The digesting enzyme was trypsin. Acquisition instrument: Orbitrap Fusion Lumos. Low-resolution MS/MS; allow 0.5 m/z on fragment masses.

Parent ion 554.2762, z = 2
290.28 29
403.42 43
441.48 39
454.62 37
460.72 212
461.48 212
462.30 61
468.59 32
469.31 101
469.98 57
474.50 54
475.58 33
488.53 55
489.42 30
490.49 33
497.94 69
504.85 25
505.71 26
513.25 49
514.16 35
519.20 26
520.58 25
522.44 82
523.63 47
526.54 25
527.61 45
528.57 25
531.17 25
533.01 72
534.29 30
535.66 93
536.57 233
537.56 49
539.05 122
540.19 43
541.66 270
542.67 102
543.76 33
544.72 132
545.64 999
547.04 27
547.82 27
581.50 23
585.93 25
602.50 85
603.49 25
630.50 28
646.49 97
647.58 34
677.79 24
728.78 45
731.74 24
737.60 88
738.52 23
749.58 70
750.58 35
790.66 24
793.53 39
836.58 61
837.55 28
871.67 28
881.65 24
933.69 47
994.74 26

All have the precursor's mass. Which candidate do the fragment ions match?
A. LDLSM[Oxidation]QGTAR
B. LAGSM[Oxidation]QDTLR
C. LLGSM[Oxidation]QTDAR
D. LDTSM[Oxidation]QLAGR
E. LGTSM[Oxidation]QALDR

E (LGTSM[Oxidation]QALDR).

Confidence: 99%
Fragment matches: 290.28 -> y2, 403.42 -> y3, 469.31 -> y8(2+), 474.50 -> y4, 545.64 -> p-H2O(2+), 602.50 -> y5, 603.49 -> y5+i, 749.58 -> y6, 750.58 -> y6+i, 836.58 -> y7, 837.55 -> y7+i, 933.69 -> b9, 994.74 -> y9